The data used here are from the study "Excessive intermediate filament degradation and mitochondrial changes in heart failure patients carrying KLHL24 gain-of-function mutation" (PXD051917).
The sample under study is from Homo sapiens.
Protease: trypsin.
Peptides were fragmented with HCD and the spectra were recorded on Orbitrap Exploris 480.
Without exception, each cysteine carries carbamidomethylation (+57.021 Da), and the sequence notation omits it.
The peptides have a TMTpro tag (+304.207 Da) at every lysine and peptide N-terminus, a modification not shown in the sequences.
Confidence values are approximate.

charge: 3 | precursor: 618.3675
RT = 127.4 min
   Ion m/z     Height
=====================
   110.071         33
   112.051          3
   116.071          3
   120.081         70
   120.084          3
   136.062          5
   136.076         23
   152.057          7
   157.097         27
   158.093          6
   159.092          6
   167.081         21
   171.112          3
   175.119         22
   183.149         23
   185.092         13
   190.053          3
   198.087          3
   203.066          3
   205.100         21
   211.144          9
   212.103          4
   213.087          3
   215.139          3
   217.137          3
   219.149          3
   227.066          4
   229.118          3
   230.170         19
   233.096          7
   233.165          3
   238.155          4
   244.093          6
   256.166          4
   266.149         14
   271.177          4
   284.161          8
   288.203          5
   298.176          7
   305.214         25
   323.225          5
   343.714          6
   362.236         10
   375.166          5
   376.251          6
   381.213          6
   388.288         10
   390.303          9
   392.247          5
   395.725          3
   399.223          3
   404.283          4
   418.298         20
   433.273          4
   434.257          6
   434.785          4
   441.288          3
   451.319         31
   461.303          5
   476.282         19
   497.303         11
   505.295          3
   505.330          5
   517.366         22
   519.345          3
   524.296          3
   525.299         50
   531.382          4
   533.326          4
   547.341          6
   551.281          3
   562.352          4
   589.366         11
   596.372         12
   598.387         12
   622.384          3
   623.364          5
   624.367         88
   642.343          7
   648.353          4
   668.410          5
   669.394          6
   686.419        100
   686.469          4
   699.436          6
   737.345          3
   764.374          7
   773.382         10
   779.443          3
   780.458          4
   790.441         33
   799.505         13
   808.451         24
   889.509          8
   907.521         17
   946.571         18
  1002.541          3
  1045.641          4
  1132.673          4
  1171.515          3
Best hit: GYVPSVFIPISTIR
Certainty: confident
Other possibilities: none
Theoretical neutral mass: 1852.0783 Da | Precursor mass error: +1.3 ppm | Explained intensity: 64% | Bonds covered: 12 of 13 | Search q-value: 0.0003 | Organism: Homo sapiens | Precursor neutral mass: 1852.081 Da | Residues whose order the peaks leave open: S11-T12
Matched peaks: y1 = 175.119, y2 = 288.203, y4 = 476.282, y5 = 589.366, y6 = 686.419, y6²⁺ = 343.714, y7 = 799.505, y8 = 946.571, y9 = 1045.641, y10 = 1132.673, b1 = 362.236, b2 = 525.299, b3 = 624.367, b5 = 808.451, b6 = 907.521, y1-NH3 = 158.093, y2-NH3 = 271.177, y6-H2O = 668.410, y6-NH3 = 669.394, b5-H2O = 790.441, b6-H2O = 889.509, a2 = 497.303, a3 = 596.372, a5 = 780.458, internal-PS-CO = 157.097, internal-PS-H2O = 167.081, internal-IP-CO = 183.149, internal-PS = 185.092, internal-IP = 211.144, internal-TI = 215.139, internal-VPS-H2O = 266.149, internal-VPS = 284.161, internal-PIS = 298.176, internal-PIST = 399.223, immonium F = 120.081, immonium Y = 136.076, intact tag = 305.214